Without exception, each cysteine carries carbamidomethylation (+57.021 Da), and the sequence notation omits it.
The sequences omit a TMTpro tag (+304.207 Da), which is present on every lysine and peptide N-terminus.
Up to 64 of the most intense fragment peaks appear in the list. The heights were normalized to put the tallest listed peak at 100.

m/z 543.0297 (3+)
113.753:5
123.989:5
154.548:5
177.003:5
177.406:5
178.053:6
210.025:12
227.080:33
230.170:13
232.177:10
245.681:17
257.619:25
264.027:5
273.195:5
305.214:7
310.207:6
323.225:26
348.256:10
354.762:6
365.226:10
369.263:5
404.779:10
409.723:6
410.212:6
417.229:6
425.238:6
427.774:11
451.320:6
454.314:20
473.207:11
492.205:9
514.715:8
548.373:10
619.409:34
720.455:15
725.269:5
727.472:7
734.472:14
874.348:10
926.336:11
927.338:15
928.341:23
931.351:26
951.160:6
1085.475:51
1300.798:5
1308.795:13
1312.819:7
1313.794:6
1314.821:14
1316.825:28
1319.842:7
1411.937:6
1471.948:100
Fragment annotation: 451.320 = y1, 619.409 = y3, 310.207 = y3^2+, 720.455 = y4, 369.263 = b1^2+, 404.779 = b2^2+, 454.314 = b3^2+, 305.214 = intact tag
Interpretation: KAVTPAK
Probability correct: 90%
Molecular formula: C56[13C]21H134N12[15N]6O18; Theoretical neutral mass: 1626.0650 Da; Error: +1.4 ppm; Explained intensity: 14%; Cleavages seen: 5 of 6; Order not shown by the fragments: P5-A6

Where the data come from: This sample is of Rattus norvegicus origin. Photo-proximity labeling with antibody-conjugated flavin photocatalysts was used in live primary rat neurons to biotinylate and recover proteins near the GluA1 subunit of AMPA receptors. Enriched proteins were quantified by TMT multiplexed proteomics to find interactors, leading to a calcium sensor involved in homeostatic plasticity. Digestion protease: trypsin. Mass spectrometer used: Orbitrap Exploris 480. These are deconvoluted peaks, so an ion of higher charge, the precursor included, can appear at its 1+ m/z.